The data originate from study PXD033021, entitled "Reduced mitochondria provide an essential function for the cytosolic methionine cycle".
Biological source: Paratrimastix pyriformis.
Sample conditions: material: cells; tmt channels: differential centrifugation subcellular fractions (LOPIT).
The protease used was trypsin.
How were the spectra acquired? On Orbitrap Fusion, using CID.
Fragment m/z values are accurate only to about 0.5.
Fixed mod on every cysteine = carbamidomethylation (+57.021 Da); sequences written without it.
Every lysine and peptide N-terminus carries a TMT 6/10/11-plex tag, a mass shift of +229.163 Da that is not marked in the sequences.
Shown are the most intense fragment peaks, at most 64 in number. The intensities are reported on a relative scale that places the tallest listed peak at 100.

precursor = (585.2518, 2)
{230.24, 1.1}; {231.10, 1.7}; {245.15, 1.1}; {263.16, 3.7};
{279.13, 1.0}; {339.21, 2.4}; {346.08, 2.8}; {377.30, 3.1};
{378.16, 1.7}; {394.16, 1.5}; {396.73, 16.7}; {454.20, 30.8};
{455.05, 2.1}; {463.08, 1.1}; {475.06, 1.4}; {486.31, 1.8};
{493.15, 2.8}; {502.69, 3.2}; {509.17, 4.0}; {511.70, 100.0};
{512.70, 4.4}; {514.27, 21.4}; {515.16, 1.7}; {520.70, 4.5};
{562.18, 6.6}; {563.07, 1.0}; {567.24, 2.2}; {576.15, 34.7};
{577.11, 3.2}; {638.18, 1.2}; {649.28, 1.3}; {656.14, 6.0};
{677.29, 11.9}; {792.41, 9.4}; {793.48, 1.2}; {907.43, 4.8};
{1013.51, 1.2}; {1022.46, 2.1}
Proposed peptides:
- FHYDDDE, 0.99
Share of listed intensity explained: 83%
Order not fixed by the main ion series: none
Assigned peaks: y2 at 263.16, b1 at 377.30, b4^2+ at 396.73, b5^2+ at 454.20, a2 at 486.31, y4 at 493.15, b6^2+ at 511.70, b2 at 514.27, b2 M+1 at 515.16, p-18^2+ at 576.15, y5 at 656.14, b3 at 677.29, b4 at 792.41, b4 M+1 at 793.48, b5 at 907.43, b6 at 1022.46